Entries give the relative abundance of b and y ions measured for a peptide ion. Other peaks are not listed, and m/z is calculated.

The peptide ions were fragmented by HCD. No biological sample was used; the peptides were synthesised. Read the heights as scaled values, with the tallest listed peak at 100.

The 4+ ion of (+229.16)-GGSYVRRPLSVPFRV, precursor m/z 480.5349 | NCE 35
118.086 5 y1
259.658 24 y4^2
274.187 2 y2
335.865 7 b7^3
344.213 5 b2
405.910 5 b9^3
421.256 15 y3
425.243 5 b6^2
431.245 22 b3
434.921 17 b10^3
442.610 2 y11^3
467.944 24 b11^3
500.295 12 b12^3
503.293 5 b7^2
518.309 100 y4
549.317 22 b13^3
594.308 17 b4
617.377 12 y5
704.409 10 y6
914.546 2 y8

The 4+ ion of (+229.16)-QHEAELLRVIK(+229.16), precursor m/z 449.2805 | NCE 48
248.147 18 b2^2
312.669 18 b3^2
324.237 2 y6^3
348.187 9 b4^2
358.229 100 b1
367.252 1 y7^3
372.768 2 y4^2
376.276 28 y1
412.709 7 b5^2
429.310 4 y5^2
469.251 1 b6^2
485.852 7 y6^2
489.360 17 y2
495.288 29 b2
550.374 2 y7^2
585.892 5 y8^2
588.428 11 y3
624.330 3 b3
650.414 2 y9^2
695.367 2 b4
824.410 2 b5

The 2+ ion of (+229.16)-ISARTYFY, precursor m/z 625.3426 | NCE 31
182.081 39 y1
329.150 51 y2
329.216 41 b4^2
343.254 32 b1
379.740 19 b5^2
430.286 9 b2
461.271 34 b6^2
501.323 14 b3
534.806 71 b7^2
657.424 4 b4
749.362 6 y5
820.399 12 y6
907.431 100 y7
921.536 10 b6
1068.604 5 b7

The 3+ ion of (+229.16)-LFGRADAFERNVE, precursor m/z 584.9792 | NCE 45
148.060 26 y1
247.129 8 y2
343.254 66 b1
352.226 24 b4^2
445.258 100 b6^2
480.777 34 b7^2
490.323 38 b2
517.273 26 y4
547.344 24 b3
554.311 25 b8^2
618.832 39 b9^2
646.315 17 y5
705.842 6 y12^2
793.384 14 y6
864.421 40 y7
889.509 4 b6
979.448 9 y8
1050.485 13 y9

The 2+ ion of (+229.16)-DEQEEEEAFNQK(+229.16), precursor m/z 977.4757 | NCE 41
345.197 100 b1
376.276 54 y1
474.240 75 b2
504.334 30 y2
602.298 53 b3
618.377 32 y3
731.341 66 b4
765.446 20 y4
836.483 17 y5
860.383 60 b5
965.525 9 y6
989.426 57 b6
1094.568 6 y7
1118.469 62 b7
1189.506 28 b8
1223.611 5 y8
1336.574 6 b9
1450.617 7 b10

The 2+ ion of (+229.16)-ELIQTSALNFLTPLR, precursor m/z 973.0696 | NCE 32
175.119 2 y1
359.213 6 b1
385.256 2 y3
472.297 6 b2
486.303 1 y4
585.381 6 b3
713.440 4 b4
814.487 2 b5
860.499 1 y7
901.519 1 b6
973.583 100 y8
1044.620 1 y9
1085.640 1 b8
1131.652 3 y10
1199.683 1 b9
1232.700 4 y11
1346.752 1 b10
1360.758 5 y12
1459.836 1 b11
1473.842 4 y13
1560.883 1 b12
1586.927 3 y14

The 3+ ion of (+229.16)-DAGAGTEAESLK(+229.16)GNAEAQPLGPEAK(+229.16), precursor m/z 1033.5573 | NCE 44
345.197 100 b1
376.276 53 y1
416.234 34 b2
447.313 58 y2
473.256 50 b3
544.293 33 b4
576.355 7 y3
601.314 26 b5
673.408 34 y4
702.362 20 b6
730.430 55 y5
794.933 3 b12^2
823.443 2 b13^2
831.405 36 b7
843.514 11 y6
880.465 7 b14^2
902.442 21 b8
940.567 22 y7
980.505 4 b16^2
1016.023 2 b17^2
1031.484 22 b9
1118.516 13 b10
1231.600 6 b11

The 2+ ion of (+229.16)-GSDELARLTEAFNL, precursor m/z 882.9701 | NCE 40
132.102 4 y1
246.145 13 y2
287.192 20 b1
374.224 10 b2
393.213 3 y3
464.250 2 y4
479.761 22 b7^2
489.251 100 b3
586.827 5 b9^2
618.293 72 b4
651.349 44 b10^2
686.867 17 b11^2
731.377 65 b5
760.401 12 b12^2
802.414 39 b6
817.423 16 b13^2
958.516 3 b7
963.526 3 y8
1034.563 7 y9
1147.647 13 y10
1276.690 21 y11
1301.690 4 b10
1372.727 3 b11
1391.717 2 y12
1478.749 9 y13

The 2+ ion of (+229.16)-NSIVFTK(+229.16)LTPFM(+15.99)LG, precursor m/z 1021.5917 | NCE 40
189.123 6 y2
336.159 10 y3
344.213 61 b1
431.245 99 b2
544.329 99 b3
580.280 6 y5
624.889 83 b7^2
643.398 100 b4
681.431 63 b8^2
731.955 74 b9^2
790.466 45 b5
854.016 17 b11^2
891.514 32 b6
1248.772 12 b7

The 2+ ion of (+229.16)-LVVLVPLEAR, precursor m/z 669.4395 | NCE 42
175.119 51 y1
246.156 100 y2
343.254 81 b1
375.199 5 y3
442.323 63 b2
488.283 2 y4
541.391 71 b3
585.336 31 y5
654.475 78 b4
684.404 11 y6
753.544 41 b5
797.488 16 y7
896.556 22 y8
995.625 27 y9
1092.723 1 b8

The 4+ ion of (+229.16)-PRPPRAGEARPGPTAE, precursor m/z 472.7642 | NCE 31
148.060 59 y1
219.098 22 y2
242.166 20 b2^2
364.215 3 b8^3
439.928 6 b10^3
491.286 5 b12^3
545.820 3 b8^2
557.320 84 b14^3
580.999 100 b15^3
581.338 94 b9^2
703.363 16 y14^2
798.410 3 y8

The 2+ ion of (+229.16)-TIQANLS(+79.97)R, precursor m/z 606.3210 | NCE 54
175.119 53 y1
331.218 100 b1
444.302 65 b2
572.361 57 b3
643.398 10 b4
757.441 4 b5

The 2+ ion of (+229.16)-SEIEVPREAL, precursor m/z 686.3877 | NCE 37
132.102 8 y1
203.139 6 y2
317.202 18 b1
446.245 36 b2
488.283 2 y4
520.801 23 b7^2
559.329 22 b3
585.336 41 y5
620.840 11 b9^2
684.404 39 y6
688.371 100 b4
787.440 60 b5
813.446 13 y7
884.493 1 b6
926.531 17 y8
1055.573 9 y9